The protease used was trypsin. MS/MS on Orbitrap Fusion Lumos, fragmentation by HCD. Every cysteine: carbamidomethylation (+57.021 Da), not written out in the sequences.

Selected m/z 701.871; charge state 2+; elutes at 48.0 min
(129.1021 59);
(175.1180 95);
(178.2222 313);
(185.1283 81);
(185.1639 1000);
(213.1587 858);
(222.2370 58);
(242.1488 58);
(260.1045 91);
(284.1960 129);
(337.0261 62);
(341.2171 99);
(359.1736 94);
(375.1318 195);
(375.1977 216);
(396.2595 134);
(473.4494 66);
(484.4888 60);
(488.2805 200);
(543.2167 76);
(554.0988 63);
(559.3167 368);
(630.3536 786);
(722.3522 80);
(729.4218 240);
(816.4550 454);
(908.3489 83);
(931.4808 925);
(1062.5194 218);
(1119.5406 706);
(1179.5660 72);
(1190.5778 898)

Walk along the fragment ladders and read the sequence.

Neutral precursor mass: 1401.727 Da, from m/z 701.871 at charge 2+.

We read the y series from the C-terminus, starting from water plus a proton (19.018):
y1 175.1180: +156.1002 = R
y3 375.1977: +200.0797 = tentatively A + E, order unknown
y4 488.2805: +113.0828 = L/I
y5 559.3167: +71.0362 = A
y6 630.3536: +71.0369 = A
y7 729.4218: +99.0682 = V
y8 816.4550: +87.0332 = S
y9 931.4808: +115.0258 = D
y10 1062.5194: +131.0386 = M
y11 1119.5406: +57.0212 = G
y12 1190.5778: +71.0372 = A
How far from the last y ion to MH+? 212.16 = tentatively L/I + V, order unknown

For the b series, read from the N-terminus and start from a proton (1.007):
b2 213.1587: +212.1514 = tentatively L/I + V, order unknown
b3 284.1960: +71.0373 = A
b4 341.2171: +57.0211 = G

From these steps alone: <gap 212.1514>AGMDSVAAL<gap 200.0797>R. Mass does not tell L from I, so L stands for either.

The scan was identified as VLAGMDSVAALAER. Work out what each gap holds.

Gap 212.1514 -> VL (212.152)
Gap 200.0797 -> AE (200.080)
The whole peptide comes to 1401.729 Da, against 1401.727 measured.

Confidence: 0.99
Assignments: 175.1180 [y1], 185.1283 [internal LA], 185.1639 [a2], 213.1587 [b2], 242.1488 [internal LAG], 260.1045 [internal AGM], 284.1960 [b3], 341.2171 [b4], 375.1318 [internal AGMD], 375.1977 [y3], 488.2805 [y4], 559.3167 [y5], 630.3536 [y6], 729.4218 [y7], 816.4550 [y8], 931.4808 [y9], 1062.5194 [y10], 1119.5406 [y11], 1190.5778 [y12]